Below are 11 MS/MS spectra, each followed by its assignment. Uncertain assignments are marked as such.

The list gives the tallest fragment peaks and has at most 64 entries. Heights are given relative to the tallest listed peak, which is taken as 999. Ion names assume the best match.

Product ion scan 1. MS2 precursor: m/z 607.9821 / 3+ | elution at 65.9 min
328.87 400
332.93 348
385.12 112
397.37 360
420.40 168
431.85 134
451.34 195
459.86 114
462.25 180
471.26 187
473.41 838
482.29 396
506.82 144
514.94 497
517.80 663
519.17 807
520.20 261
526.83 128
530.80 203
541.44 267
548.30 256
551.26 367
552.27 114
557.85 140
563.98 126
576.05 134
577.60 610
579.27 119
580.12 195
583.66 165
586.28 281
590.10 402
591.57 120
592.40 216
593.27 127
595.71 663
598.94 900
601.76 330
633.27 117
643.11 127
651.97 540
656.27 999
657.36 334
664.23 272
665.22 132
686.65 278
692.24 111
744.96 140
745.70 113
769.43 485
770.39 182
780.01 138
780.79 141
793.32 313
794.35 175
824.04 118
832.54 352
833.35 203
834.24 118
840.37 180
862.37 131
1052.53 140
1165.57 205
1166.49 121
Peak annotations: 328.87 -> y5^2 | 332.93 -> y3 | 385.12 -> y6^2 | 471.26 -> y8^2 | 482.29 -> b6-18^2 | 514.94 -> y9^2 | 517.80 -> b7-18^2 | 519.17 -> y4 | 520.20 -> y4+i | 526.83 -> b7^2 | 551.26 -> b2 | 552.27 -> b2+i | 579.27 -> y10^2 | 601.76 -> p-18^3 | 651.97 -> b9^2 | 656.27 -> y5 | 657.36 -> y5+i | 664.23 -> b3 | 665.22 -> b3+i | 744.96 -> b10^2 | 769.43 -> y6 | 770.39 -> y6+i | 780.79 -> b11^2 | 793.32 -> b4 | 794.35 -> b4+i | 824.04 -> b12^2 | 840.37 -> y7 | 862.37 -> b5-18 | 1052.53 -> b7 | 1165.57 -> b8 | 1166.49 -> b8+i
Leading candidate: [TMTpro]-DMLESTAIHWASR at M+1 [near certain, 99%]
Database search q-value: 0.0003

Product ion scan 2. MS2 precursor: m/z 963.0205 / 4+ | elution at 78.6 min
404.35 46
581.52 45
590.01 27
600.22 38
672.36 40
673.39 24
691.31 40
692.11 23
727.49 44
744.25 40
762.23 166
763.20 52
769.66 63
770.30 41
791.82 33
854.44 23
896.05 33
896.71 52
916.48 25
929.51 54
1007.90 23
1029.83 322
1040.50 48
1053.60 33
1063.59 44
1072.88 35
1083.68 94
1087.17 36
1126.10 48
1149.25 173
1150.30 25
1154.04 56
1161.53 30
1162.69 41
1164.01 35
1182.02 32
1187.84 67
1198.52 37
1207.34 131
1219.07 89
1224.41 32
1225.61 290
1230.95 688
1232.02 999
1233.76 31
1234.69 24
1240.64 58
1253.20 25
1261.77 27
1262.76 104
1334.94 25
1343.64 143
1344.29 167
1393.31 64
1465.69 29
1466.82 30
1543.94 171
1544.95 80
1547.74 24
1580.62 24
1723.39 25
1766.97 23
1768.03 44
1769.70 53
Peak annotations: 404.35 -> b1 | 581.52 -> y7^2 | 691.31 -> b4 | 692.11 -> b4+i | 727.49 -> y9^2 | 762.23 -> b5 | 763.20 -> b5+i | 916.48 -> b7 | 1029.83 -> y20^3 | 1063.59 -> b8 | 1072.88 -> y12^2 | 1083.68 -> b20^3 | 1149.25 -> y24^3 | 1162.69 -> b9 | 1219.07 -> y14^2 | 1225.61 -> b24^3 | 1343.64 -> y16^2 | 1393.31 -> y17^2 | 1466.82 -> y18^2 | 1543.94 -> y20^2
Leading candidate: [TMTpro]-VGETAPGFVYSEYEK[TMTpro]EYEK[TMTpro]EQALIR at M+1 [near certain, 99%]
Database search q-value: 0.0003

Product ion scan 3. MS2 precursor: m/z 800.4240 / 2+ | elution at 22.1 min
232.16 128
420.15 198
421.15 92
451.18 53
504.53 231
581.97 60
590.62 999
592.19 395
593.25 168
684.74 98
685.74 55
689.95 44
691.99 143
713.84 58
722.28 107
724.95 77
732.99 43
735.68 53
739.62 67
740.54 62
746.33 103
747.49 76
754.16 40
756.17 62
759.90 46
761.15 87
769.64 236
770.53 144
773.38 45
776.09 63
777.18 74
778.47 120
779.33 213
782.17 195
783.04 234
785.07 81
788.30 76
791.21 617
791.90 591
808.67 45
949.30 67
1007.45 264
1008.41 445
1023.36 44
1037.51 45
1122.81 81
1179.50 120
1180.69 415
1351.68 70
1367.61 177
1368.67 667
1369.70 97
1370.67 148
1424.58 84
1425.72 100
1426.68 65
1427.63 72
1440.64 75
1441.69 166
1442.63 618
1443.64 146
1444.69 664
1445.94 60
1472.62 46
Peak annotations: 232.16 -> y2 | 420.15 -> b1 | 590.62 -> y8^2 | 592.19 -> b3 | 593.25 -> b3+i | 791.21 -> p-18^2 | 791.90 -> p-17^2 | 1007.45 -> y6 | 1179.50 -> y8 | 1367.61 -> b7 | 1424.58 -> b8
Leading candidate: [TMTpro]-DGDK[TMTpro]NNDGR at M+1 [very likely, 95%]
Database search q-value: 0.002

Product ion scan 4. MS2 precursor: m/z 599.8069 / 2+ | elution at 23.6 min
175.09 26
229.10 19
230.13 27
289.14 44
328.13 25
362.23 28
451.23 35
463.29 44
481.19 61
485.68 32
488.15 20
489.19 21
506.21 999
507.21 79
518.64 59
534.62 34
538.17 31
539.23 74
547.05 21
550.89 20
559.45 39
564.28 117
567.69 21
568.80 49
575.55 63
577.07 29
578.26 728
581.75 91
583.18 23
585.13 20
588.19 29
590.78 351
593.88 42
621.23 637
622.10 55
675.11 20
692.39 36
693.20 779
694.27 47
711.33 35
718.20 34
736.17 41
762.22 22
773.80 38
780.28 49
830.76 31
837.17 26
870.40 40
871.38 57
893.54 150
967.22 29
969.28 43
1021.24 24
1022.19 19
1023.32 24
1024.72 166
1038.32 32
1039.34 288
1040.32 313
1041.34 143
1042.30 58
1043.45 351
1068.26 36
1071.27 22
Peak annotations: 175.09 -> y1 | 289.14 -> y2-17 | 362.23 -> b1 | 463.29 -> b2 | 488.15 -> y4-18 | 489.19 -> y4-17 | 506.21 -> y4 | 507.21 -> y4+i | 578.26 -> b3 | 590.78 -> p-18^2 | 621.23 -> y5 | 622.10 -> y5+i | 693.20 -> b4 | 694.27 -> b4+i | 718.20 -> y6-18 | 762.22 -> b5-18 | 780.28 -> b5 | 893.54 -> b6
Leading candidate: [TMTpro]-GTN[Deamidated]DSLMR [near certain, 99%]
Mass error: +0.7 ppm
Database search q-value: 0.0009

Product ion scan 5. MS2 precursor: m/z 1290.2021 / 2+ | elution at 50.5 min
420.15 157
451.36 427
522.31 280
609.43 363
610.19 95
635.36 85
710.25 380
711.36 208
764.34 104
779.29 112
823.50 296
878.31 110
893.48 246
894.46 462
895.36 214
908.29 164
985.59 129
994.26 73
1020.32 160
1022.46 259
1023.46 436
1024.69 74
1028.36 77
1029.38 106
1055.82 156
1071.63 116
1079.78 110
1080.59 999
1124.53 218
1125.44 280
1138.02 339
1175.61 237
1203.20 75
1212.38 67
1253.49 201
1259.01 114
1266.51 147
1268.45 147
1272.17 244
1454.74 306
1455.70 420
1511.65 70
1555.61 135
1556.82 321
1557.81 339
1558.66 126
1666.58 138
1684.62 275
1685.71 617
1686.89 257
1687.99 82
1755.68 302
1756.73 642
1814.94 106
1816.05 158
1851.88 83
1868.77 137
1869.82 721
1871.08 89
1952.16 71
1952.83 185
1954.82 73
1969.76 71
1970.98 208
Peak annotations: 420.15 -> b1 | 451.36 -> y1 | 522.31 -> y2 | 609.43 -> y3 | 635.36 -> b3 | 710.25 -> y4 | 711.36 -> y4+i | 764.34 -> b4 | 779.29 -> y9^2 | 823.50 -> y5 | 878.31 -> b10^2 | 893.48 -> b5 | 894.46 -> y6 | 895.36 -> y6+i | 908.29 -> y11^2 | 985.59 -> b12^2 | 994.26 -> a6 | 1022.46 -> b6 | 1023.46 -> y7 | 1080.59 -> y14^2 | 1124.53 -> y8 | 1454.74 -> b7 | 1555.61 -> b8 | 1556.82 -> y9 | 1557.81 -> y9+i | 1684.62 -> b9 | 1685.71 -> y10 | 1686.89 -> y10+i | 1755.68 -> b10 | 1814.94 -> y11 | 1851.88 -> b11-17 | 1868.77 -> b11 | 1952.16 -> b12-18 | 1952.83 -> b12-17 | 1969.76 -> b12
Leading candidate: [TMTpro]-DSQEEEK[TMTpro]TEALTSAK[TMTpro] at M+1 [near certain, 99%]
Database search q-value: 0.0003

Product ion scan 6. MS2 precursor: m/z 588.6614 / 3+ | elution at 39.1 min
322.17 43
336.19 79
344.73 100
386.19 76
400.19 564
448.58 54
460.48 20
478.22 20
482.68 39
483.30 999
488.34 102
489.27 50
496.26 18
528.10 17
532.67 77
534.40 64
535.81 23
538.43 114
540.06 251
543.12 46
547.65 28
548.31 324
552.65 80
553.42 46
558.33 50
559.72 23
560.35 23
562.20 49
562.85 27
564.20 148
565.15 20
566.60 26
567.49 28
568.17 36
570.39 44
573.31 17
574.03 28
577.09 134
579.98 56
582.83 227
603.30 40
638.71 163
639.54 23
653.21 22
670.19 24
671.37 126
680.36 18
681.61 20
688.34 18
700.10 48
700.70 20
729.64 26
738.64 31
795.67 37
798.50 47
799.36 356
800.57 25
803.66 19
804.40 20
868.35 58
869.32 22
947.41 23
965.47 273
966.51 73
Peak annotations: 386.19 -> y7^2 | 400.19 -> b4^2 | 483.30 -> y9^2 | 488.34 -> y4 | 534.40 -> b2 | 538.43 -> y10-18^2 | 582.83 -> p-18^3 | 603.30 -> y5 | 638.71 -> b9^2 | 671.37 -> b3 | 799.36 -> b4 | 965.47 -> y9 | 966.51 -> y9+i
Leading candidate: [TMTpro]-QTHQPPAPN[Deamidated]SLIR [very likely, 95%]
Mass error: -1.5 ppm
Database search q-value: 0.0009

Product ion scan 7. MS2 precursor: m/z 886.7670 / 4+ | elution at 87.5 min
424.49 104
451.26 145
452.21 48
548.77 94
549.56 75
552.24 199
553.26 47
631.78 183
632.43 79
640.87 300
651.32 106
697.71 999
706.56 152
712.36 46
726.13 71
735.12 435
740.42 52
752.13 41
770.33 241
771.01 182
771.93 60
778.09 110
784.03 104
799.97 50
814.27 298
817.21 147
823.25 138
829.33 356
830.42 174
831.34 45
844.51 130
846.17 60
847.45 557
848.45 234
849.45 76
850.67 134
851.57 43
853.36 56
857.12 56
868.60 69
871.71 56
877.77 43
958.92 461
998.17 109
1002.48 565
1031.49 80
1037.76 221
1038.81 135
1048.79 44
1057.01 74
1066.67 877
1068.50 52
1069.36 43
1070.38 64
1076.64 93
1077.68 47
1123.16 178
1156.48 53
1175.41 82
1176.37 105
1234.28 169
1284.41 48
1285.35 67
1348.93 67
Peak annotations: 451.26 -> y1 | 452.21 -> y1+i | 548.77 -> b8^2 | 552.24 -> y2 | 553.26 -> y2+i | 651.32 -> y3 | 706.56 -> b11^2 | 735.12 -> b12^2 | 740.42 -> b4-18 | 814.27 -> b14^2 | 829.33 -> b5 | 830.42 -> b5+i | 847.45 -> y5 | 848.45 -> y5+i | 853.36 -> b15-18^2 | 958.92 -> y15^2 | 1002.48 -> y16^2 | 1037.76 -> y17^2 | 1076.64 -> y7 | 1077.68 -> y7+i | 1175.41 -> y8 or b21-18^2 | 1284.41 -> b23^2
Leading candidate: [TMTpro]-QPDLAPGLTTIGASPTQTVTLVTQPVVTK[TMTpro] at M+2 [likely, 75%]; alternatively [TMTpro]-QPDLAPGLTTIGASPTQ[Deamidated]TVTLVTQPVVTK[TMTpro] at M+1 [long shot, 10%]
Deamidation and a 13C precursor both add about 1 Da.

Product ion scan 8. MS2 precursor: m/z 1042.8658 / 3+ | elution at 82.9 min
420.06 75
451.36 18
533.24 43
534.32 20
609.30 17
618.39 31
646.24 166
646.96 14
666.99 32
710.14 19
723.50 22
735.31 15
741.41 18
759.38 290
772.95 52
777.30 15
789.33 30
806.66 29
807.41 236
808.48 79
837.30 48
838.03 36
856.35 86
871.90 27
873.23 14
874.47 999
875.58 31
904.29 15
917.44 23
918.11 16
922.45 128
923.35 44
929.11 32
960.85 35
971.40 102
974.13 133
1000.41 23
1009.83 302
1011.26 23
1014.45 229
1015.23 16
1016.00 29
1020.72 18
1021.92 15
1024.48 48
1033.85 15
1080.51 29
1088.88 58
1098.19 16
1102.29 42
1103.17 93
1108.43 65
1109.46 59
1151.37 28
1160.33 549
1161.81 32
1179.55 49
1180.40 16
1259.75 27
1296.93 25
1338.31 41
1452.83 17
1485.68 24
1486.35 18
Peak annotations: 666.99 -> b10^2 | 723.50 -> b11^2 | 759.38 -> y17-18^3 | 772.95 -> b12^2 | 789.33 -> y5-18 | 807.41 -> y5 | 808.48 -> y5+i | 837.30 -> b13^2 | 917.44 -> b14^2 | 922.45 -> y6 | 923.35 -> y6+i | 974.13 -> b15^2 | 1009.83 -> b16^2 | 1014.45 -> b8-18 | 1108.43 -> y7 | 1160.33 -> b18^2 | 1179.55 -> y8 | 1180.40 -> y8+i | 1296.93 -> y21^2 | 1338.31 -> b22^2
Leading candidate: [TMTpro]-NDGGSPVTHYIVEC[Carbamidomethyl]LAWDPTGTK[TMTpro] at M+1 [near certain, 99%]
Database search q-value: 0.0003

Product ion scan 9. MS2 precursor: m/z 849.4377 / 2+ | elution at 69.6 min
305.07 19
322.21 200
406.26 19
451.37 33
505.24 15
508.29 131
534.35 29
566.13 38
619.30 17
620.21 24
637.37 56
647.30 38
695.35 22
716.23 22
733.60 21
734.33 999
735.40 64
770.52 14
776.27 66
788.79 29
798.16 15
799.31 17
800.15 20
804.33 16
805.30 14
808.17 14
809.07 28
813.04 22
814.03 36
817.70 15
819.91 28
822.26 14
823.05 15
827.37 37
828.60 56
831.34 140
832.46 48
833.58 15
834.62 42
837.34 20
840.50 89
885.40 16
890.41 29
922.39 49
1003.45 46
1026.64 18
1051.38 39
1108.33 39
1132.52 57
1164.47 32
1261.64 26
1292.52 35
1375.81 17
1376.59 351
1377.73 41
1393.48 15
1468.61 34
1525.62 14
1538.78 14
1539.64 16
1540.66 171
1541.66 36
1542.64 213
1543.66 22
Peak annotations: 322.21 -> y2 | 534.35 -> b2 | 566.13 -> y4 | 619.30 -> a3 | 647.30 -> b3 | 695.35 -> y5 | 776.27 -> b4 | 840.50 -> p-18^2 | 890.41 -> b5 | 922.39 -> y7 | 1003.45 -> b6 | 1051.38 -> y8 | 1132.52 -> b7 | 1164.47 -> y9 | 1261.64 -> b8 | 1292.52 -> y10 | 1376.59 -> b9 | 1377.73 -> b9+i
Leading candidate: [TMTpro]-TQIENIEEDFR [near certain, 99%]
Mass error: +0.9 ppm
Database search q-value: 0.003

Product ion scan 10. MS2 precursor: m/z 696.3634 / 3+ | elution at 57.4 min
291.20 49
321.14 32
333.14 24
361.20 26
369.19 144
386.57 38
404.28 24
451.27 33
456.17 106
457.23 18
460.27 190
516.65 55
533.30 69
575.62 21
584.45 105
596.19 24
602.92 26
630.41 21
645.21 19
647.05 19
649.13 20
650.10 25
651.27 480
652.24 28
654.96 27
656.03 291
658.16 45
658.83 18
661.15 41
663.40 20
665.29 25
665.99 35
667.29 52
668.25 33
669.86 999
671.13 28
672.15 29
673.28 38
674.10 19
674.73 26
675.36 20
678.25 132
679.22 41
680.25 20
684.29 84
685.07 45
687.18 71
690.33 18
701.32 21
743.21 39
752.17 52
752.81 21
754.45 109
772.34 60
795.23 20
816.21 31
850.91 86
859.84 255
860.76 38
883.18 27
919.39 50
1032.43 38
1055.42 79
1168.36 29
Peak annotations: 369.19 -> y3 | 404.28 -> b1 | 456.17 -> y4 | 457.23 -> y4+i | 460.27 -> b6^2 | 533.30 -> b2 | 584.45 -> y5 or y11^2 | 602.92 -> b9^2 | 630.41 -> b3 | 667.29 -> b10^2 | 684.29 -> b4-17 | 701.32 -> b4 | 754.45 -> y7 | 772.34 -> b5 | 850.91 -> b14-18^2 | 859.84 -> b14^2 | 919.39 -> b6 | 1032.43 -> b7 | 1055.42 -> y10
Leading candidate: [TMTpro]-VEPAAM[Oxidation]LN[Deamidated]GEGLQSPPR [very likely, 95%]
Mass error: -0.3 ppm
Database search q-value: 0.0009

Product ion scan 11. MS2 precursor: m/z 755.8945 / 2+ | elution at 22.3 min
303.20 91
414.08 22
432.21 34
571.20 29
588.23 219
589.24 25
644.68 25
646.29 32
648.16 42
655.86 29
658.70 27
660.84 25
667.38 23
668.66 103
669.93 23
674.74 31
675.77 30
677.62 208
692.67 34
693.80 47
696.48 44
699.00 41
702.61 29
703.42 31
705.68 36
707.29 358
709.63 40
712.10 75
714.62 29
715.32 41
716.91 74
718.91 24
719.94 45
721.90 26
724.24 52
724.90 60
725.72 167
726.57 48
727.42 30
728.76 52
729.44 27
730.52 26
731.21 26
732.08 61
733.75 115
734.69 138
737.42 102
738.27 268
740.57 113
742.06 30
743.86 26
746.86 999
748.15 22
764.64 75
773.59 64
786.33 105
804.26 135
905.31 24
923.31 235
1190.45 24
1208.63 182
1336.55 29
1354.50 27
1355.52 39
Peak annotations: 303.20 -> y2 | 414.08 -> y3-18 | 432.21 -> y3 | 571.20 -> y4-17 | 588.23 -> y4 | 589.24 -> y4+i | 668.66 -> b9^2 | 707.29 -> b4 | 746.86 -> p-18^2 | 786.33 -> y6-18 | 804.26 -> y6 | 905.31 -> b6-18 | 923.31 -> b6 | 1190.45 -> b8-18 | 1208.63 -> b8 | 1336.55 -> b9
Leading candidate: [TMTpro]-TVSDTN[Deamidated]REQR [very likely, 95%]
Mass error: +2.4 ppm
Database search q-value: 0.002

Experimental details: Sample source (organism): Homo sapiens. Digestion: trypsin. Fragment spectra were generated by CID and measured on Orbitrap Fusion Lumos. The fragment scans are low resolution (about ±0.5 m/z).